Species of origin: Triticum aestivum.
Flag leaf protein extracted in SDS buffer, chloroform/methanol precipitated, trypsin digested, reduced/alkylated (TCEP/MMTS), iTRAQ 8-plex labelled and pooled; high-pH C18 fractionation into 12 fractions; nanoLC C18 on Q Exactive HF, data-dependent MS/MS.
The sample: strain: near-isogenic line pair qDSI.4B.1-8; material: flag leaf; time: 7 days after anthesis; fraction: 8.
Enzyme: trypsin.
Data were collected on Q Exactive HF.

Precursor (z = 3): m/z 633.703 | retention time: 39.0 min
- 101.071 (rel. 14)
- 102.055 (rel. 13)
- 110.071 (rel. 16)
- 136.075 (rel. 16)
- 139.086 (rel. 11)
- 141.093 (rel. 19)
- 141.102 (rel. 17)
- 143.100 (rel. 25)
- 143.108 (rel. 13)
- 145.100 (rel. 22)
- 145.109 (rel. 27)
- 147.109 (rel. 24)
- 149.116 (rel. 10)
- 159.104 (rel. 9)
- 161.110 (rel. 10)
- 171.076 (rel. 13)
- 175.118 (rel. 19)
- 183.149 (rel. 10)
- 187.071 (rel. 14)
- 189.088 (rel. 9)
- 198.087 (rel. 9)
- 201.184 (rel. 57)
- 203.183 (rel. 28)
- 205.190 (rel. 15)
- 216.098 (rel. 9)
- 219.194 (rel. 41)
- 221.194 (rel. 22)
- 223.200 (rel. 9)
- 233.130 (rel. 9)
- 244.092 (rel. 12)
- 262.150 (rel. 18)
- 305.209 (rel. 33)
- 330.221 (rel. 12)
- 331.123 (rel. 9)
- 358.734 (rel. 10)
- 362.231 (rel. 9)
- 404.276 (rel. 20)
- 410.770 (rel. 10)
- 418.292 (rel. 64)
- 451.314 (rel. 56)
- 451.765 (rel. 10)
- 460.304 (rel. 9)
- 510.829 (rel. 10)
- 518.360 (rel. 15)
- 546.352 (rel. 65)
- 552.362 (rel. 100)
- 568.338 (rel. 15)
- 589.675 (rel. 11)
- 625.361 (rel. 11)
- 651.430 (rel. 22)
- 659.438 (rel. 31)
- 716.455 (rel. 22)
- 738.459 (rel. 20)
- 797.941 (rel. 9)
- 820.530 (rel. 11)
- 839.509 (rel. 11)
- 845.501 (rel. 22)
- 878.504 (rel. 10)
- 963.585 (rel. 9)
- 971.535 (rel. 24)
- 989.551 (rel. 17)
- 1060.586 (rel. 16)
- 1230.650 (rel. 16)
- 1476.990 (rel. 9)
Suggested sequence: [+304.2054]-IQLGEGSATSVTK[+304.2054], firm, 99%
Mods: an iTRAQ 8-plex tag on the N-terminus and an iTRAQ 8-plex tag on K13
Molecular formula: C68[13C]14H143N21[15N]2O27
Monoisotopic mass: 1898.0934 Da
Intensity explained: 48%
Bond coverage: 11 of 12
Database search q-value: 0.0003
Peaks accounted for: 451.314 -> y1 | 552.362 -> y2 | 651.430 -> y3 | 738.459 -> y4 | 839.509 -> y5 | 418.292 -> b1 | 546.352 -> b2 | 659.438 -> b3 | 716.455 -> b4 | 845.501 -> b5 | 989.551 -> b7 | 1060.586 -> b8 | 971.535 -> b7-H2O | 1230.650 -> b10-H2O | 518.360 -> a2 | 198.087 -> int(GSA-H2O) | 216.098 -> int(GSA) | 244.092 -> int(GEG) | 331.123 -> int(GEGS) | 101.071 -> Q immonium | 102.055 -> E immonium | 305.209 -> intact tag